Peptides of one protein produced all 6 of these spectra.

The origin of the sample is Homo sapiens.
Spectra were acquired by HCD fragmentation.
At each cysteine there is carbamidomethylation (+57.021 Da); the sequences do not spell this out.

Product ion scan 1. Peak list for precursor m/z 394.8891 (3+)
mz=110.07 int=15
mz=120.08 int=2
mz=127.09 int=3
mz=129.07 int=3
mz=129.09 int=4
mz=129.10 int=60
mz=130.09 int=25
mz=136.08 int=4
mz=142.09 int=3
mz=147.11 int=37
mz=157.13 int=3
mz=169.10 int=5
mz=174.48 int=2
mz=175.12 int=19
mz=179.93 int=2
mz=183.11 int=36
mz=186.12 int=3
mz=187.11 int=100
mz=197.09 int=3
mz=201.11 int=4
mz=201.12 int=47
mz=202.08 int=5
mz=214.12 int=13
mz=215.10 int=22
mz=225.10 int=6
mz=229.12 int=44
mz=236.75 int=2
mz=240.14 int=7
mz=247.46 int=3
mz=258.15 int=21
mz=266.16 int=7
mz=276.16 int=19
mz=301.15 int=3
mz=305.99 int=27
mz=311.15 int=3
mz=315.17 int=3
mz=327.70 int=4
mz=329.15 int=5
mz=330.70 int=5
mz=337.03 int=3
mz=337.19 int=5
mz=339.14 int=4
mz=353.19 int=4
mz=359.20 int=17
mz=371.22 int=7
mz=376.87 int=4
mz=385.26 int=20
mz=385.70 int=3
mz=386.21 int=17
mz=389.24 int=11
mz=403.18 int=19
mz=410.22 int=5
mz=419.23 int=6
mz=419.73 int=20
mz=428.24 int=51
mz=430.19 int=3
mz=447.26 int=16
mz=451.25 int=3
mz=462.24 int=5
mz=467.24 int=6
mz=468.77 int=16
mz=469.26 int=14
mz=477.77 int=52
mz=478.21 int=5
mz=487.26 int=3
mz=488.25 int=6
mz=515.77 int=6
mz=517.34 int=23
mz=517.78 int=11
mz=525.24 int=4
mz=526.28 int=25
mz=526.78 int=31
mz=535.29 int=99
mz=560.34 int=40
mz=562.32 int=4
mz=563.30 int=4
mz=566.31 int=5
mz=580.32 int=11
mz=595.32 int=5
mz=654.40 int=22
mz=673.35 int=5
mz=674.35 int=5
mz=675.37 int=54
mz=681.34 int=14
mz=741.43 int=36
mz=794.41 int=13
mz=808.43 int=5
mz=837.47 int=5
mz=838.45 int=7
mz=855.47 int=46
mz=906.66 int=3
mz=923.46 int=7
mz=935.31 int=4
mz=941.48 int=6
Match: LDVNSHKIEK 0.99
Peak annotations: immonium H (110.07) | y1-18 (129.10) | y1-17 (130.09) | y1 (147.11) | internal-VN-28 (186.12) | internal-DV-28 (187.11) | a2 (201.12) | internal-NS (202.08) | internal-VN (214.12) | internal-DV (215.10) | internal-SH (225.10) | b2 (229.12) | y2-18 (258.15) | internal-HK (266.16) | y2 (276.16) | internal-VNS (301.15) | y5^2+ (327.70) | internal-DVN (329.15) | internal-NSH (339.14) | internal-SHK (353.19) | y6^2+ (371.22) | y3 (389.24) | y7-18^2+ (419.23) | y7-17^2+ (419.73) | y7^2+ (428.24) | internal-NSHK (467.24) | y8-18^2+ (468.77) | y8-17^2+ (469.26) | y8^2+ (477.77) | y4 (517.34) | y9-18^2+ (526.28) | y9-17^2+ (526.78) | y9^2+ (535.29) | y5 (654.40) | y6 (741.43) | b7 (794.41) | y7-18 (837.47) | y7-17 (838.45) | y7 (855.47)

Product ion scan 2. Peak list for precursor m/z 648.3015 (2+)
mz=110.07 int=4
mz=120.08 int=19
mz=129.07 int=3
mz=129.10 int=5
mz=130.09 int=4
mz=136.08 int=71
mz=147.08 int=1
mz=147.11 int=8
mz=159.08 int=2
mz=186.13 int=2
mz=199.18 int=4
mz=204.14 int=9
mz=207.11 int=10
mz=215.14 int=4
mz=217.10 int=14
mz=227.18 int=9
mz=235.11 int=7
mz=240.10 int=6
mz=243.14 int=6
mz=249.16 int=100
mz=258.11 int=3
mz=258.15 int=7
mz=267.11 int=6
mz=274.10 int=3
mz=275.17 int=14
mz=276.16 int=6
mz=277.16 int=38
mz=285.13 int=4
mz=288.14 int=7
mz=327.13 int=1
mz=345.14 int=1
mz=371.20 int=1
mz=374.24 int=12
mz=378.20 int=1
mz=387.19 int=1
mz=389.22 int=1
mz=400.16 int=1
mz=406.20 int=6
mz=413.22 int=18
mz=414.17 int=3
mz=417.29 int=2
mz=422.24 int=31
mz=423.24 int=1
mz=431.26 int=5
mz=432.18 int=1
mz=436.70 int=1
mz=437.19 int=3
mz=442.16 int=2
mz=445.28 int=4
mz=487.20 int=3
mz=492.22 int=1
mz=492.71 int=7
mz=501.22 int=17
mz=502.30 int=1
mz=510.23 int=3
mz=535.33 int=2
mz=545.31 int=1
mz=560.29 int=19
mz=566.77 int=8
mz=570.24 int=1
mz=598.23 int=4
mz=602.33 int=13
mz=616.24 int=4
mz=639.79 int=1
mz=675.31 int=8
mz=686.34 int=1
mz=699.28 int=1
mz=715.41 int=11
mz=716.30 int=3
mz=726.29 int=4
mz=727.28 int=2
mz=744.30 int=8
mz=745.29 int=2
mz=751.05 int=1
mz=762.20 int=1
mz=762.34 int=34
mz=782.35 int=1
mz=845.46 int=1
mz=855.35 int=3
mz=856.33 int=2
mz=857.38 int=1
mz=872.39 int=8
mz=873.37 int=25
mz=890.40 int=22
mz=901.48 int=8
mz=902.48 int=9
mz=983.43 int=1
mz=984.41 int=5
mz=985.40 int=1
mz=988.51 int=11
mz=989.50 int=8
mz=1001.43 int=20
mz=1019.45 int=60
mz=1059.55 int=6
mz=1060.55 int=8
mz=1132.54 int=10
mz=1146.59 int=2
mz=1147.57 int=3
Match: YLEQSDFHEK 0.99
Peak annotations: immonium H (110.07) | immonium F (120.08) | y1-18 (129.10) | y1-17 (130.09) | immonium Y (136.08) | y1 (147.11) | internal-LE-28 (215.14) | internal-EQ-18 (240.10) | internal-LE (243.14) | a2 (249.16) | internal-EQ (258.11) | y2-18 (258.15) | internal-HE (267.11) | y2 (276.16) | b2 (277.16) | internal-EQS-18 (327.13) | internal-EQS (345.14) | internal-LEQ (371.20) | a3 (378.20) | internal-DFH (400.16) | b3 (406.20) | y3 (413.22) | y7-18^2+ (436.70) | y7-17^2+ (437.19) | internal-SDFH (487.20) | y8-18^2+ (501.22) | y8^2+ (510.23) | y4 (560.29) | y9^2+ (566.77) | prec-17^2+ (639.79) | y5 (675.31) | y6 (762.34) | y7-18 (872.39) | y7 (890.40) | y8-18 (1001.43) | y8 (1019.45) | y9 (1132.54)

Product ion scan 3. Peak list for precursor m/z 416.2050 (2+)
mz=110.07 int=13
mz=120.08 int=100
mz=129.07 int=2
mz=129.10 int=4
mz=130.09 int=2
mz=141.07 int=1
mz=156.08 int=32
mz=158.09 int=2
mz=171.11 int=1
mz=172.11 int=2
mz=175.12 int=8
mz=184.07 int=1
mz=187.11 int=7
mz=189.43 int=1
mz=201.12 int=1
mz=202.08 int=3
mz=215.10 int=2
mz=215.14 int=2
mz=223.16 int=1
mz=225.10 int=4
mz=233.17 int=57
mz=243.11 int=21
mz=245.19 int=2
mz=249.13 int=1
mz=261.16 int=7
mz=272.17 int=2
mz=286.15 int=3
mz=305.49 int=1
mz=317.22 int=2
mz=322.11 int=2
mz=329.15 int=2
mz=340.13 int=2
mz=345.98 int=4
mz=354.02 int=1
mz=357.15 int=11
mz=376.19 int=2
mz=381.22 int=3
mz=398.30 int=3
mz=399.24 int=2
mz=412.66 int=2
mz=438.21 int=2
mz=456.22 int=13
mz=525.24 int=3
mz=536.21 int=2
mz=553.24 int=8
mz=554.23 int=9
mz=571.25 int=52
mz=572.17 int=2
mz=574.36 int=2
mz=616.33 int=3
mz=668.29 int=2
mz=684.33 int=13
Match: FLDVNSH 0.99
Peak annotations: immonium H (110.07) | immonium F (120.08) | y1 (156.08) | internal-NS-18 (184.07) | internal-DV-28 (187.11) | internal-NS (202.08) | internal-DV (215.10) | y2-18 (225.10) | a2 (233.17) | y2 (243.11) | b2 (261.16) | internal-DVN (329.15) | y3-17 (340.13) | y3 (357.15) | b3 (376.19) | y4-18 (438.21) | y4 (456.22) | y5-18 (553.24) | y5-17 (554.23) | y5 (571.25) | y6 (684.33)

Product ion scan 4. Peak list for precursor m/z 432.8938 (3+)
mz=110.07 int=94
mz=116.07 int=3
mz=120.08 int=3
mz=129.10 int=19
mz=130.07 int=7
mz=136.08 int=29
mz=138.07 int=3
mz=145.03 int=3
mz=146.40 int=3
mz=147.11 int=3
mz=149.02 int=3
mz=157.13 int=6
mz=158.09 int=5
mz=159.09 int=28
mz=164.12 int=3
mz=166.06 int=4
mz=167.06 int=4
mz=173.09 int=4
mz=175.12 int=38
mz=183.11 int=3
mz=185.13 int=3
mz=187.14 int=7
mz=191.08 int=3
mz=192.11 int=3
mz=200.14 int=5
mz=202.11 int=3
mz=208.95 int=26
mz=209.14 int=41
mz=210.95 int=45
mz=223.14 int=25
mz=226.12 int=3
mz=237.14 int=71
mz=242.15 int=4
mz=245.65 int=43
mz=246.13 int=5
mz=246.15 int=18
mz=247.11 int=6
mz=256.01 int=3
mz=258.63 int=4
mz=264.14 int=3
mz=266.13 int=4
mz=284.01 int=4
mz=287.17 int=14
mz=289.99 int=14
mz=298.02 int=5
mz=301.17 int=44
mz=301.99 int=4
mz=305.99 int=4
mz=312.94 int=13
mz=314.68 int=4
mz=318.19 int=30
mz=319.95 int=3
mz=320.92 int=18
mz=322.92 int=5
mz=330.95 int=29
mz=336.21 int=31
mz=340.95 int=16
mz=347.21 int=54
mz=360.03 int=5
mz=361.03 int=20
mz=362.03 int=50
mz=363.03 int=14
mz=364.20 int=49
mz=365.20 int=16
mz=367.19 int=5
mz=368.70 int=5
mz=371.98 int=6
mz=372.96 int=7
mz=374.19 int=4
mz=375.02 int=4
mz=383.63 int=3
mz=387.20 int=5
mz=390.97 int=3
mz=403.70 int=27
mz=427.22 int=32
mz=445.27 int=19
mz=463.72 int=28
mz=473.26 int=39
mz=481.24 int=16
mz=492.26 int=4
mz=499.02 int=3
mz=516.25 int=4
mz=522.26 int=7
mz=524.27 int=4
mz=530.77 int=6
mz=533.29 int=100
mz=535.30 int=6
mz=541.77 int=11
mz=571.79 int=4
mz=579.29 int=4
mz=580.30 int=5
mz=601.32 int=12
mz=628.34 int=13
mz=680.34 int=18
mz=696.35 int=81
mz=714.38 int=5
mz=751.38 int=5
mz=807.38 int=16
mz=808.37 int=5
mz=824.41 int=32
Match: HVVHQYWTAR 0.99
Peak annotations: immonium H (110.07) | immonium Y (136.08) | y1-17 (158.09) | immonium W (159.09) | internal-TA (173.09) | y1 (175.12) | a2 (209.14) | b2 (237.14) | y2 (246.15) | y4-17^2+ (258.63) | internal-HQ (266.13) | b5^2+ (301.17) | b3-18 (318.19) | b3 (336.21) | y3 (347.21) | internal-VHQ (365.20) | y6-18^2+ (403.70) | prec-17^3+ (427.22) | a4 (445.27) | b4 (473.26) | y7^2+ (481.24) | y4-17 (516.25) | y8-17^2+ (522.26) | y8^2+ (530.77) | y4 (533.29) | y9-17^2+ (571.79) | y9^2+ (580.30) | b5 (601.32) | y5 (696.35) | y6-17 (807.38) | y6 (824.41)

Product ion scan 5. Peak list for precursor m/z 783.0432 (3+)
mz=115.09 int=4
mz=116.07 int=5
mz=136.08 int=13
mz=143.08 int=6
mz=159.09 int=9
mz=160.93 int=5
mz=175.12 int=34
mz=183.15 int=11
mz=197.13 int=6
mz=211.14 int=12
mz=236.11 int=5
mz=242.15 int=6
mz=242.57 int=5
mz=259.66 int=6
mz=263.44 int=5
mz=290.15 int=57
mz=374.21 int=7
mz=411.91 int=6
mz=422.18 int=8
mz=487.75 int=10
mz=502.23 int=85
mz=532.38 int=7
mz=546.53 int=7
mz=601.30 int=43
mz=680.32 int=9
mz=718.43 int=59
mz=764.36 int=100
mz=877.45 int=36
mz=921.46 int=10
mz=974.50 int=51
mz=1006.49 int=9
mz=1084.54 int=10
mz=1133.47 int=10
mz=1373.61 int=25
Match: AAVWDQHLYSSDPLYVPDDR 0.99
Peak annotations: a2 (115.09) | immonium Y (136.08) | b2 (143.08) | immonium W (159.09) | y1 (175.12) | internal-PL-28 (183.15) | internal-VP (197.13) | internal-PL (211.14) | b3 (242.15) | y2 (290.15) | internal-PLY (374.21) | y8^2+ (487.75) | y4 (502.23) | y5 (601.30) | y6 (764.36) | y7 (877.45) | b8 (921.46) | y8 (974.50) | b9 (1084.54) | b12 (1373.61)

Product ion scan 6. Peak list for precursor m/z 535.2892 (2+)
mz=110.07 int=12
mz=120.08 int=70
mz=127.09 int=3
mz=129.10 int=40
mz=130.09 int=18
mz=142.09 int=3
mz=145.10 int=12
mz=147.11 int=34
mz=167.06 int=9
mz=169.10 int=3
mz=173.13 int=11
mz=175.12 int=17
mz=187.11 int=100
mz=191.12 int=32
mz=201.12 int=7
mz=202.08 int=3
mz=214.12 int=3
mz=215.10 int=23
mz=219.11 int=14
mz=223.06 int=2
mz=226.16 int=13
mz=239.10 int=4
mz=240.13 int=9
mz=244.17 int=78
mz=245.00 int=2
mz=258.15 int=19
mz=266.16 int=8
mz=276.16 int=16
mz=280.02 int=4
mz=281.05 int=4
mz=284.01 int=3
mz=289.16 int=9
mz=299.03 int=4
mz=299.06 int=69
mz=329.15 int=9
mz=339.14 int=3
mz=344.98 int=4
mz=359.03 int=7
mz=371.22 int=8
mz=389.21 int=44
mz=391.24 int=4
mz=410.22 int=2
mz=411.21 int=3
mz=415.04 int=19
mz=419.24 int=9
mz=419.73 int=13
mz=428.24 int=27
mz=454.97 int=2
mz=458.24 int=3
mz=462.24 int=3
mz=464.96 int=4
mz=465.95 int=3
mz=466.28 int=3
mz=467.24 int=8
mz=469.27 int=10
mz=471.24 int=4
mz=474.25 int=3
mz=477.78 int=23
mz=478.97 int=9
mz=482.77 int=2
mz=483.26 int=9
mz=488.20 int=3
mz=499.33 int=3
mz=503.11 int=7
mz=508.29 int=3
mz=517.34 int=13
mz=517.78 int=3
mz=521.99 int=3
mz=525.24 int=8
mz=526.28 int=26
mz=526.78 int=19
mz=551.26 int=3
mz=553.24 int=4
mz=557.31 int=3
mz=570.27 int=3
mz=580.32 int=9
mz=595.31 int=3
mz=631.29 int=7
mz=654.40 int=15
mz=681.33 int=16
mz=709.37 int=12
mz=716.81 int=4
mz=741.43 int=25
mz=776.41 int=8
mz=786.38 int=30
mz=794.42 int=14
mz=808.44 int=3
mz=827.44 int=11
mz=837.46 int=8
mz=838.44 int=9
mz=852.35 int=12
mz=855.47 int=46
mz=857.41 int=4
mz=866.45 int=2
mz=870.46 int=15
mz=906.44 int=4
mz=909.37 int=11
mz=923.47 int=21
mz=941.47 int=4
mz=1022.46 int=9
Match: DVNSHKIEK 0.99
Peak annotations: immonium H (110.07) | y1-18 (129.10) | y1-17 (130.09) | y1 (147.11) | a2 (187.11) | internal-NS (202.08) | internal-VN (214.12) | b2 (215.10) | y2-18 (258.15) | internal-HK (266.16) | y2 (276.16) | b3 (329.15) | internal-NSH (339.14) | y6^2+ (371.22) | y7-18^2+ (419.24) | y7-17^2+ (419.73) | y7^2+ (428.24) | b8^2+ (462.24) | internal-SHKI (466.28) | internal-NSHK (467.24) | y8-17^2+ (469.27) | y8^2+ (477.78) | y4-18 (499.33) | internal-HKIE (508.29) | y4 (517.34) | a5 (525.24) | prec-18^2+ (526.28) | prec-17^2+ (526.78) | b5 (553.24) | y5 (654.40) | b6 (681.33) | y6 (741.43) | b7-18 (776.41) | b7 (794.42) | y7-18 (837.46) | y7-17 (838.44) | y7 (855.47) | b8-17 (906.44) | b8 (923.47)

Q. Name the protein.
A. Gamma-tubulin complex component 5 (TUBGCP5, Q96RT8).

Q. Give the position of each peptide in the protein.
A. FLDVNSH (53-59), LDVNSHKIEK (54-63), DVNSHKIEK (55-63), HVVHQYWTAR (219-228), AAVWDQHLYSSDPLYVPDDR (243-262), YLEQSDFHEK (654-663).

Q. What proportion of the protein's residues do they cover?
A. 5% of the sequence (51 out of 1024 residues).